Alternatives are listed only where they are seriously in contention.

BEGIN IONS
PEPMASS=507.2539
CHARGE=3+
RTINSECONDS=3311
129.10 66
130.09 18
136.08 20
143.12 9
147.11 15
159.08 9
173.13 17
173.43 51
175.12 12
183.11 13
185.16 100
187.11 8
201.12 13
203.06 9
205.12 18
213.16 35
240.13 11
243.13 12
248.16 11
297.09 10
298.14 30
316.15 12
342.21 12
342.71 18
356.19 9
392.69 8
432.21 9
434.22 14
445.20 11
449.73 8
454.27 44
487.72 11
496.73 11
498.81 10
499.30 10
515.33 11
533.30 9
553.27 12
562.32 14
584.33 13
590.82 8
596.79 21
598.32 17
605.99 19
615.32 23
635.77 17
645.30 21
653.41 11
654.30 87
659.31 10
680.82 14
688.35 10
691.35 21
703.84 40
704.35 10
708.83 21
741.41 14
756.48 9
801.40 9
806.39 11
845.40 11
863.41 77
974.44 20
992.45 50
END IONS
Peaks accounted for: no assignments
Proposed peptide: unassigned
Measured neutral mass: 1518.740 Da

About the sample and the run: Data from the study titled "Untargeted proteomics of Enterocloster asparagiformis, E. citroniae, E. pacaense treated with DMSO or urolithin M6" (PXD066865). Conditions of this sample: material: cell lysate; treatment: vehicle (DMSO); time: 4 h. Digest: trypsin. Which instrument? Orbitrap Fusion.